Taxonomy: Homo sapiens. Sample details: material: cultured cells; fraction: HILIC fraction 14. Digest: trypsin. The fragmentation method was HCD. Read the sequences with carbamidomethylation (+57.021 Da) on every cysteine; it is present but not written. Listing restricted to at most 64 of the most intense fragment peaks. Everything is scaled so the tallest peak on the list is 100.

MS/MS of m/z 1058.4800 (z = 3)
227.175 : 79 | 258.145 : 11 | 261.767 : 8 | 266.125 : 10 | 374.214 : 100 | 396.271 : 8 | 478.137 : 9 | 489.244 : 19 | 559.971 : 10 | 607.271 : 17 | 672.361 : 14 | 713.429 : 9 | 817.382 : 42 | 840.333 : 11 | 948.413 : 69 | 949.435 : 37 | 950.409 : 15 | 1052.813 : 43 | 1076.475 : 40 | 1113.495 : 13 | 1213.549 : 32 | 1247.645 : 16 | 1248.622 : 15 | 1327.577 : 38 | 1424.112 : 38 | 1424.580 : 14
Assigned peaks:
- y3, 374.214
- y4, 489.244
- y7, 817.382
- y8, 948.413
- y9, 1076.475
- y10, 1213.549
- y10^2, 607.271
- y11, 1327.577
- y16^2, 950.409
- y24^2, 1424.580
- b2, 227.175
- b19^2, 1113.495
- prec-NH3^3, 1052.813
- HQ internal, 266.125
Best hit: LLVSMCQGNRDEN(deam)QSINHQMAQEDAQR
ID confidence: 45%
Alternative assignments: LLVSMCQGNRDENQ(deam)SINHQMAQEDAQR (confidence 20%); LLVSMCQGN(deam)RDENQSINHQMAQEDAQR (confidence 10%); LLVSMCQ(deam)GNRDENQSINHQMAQEDAQR (confidence 5%)
The site of the modification is ambiguous.
Observed mass: 3172.418 Da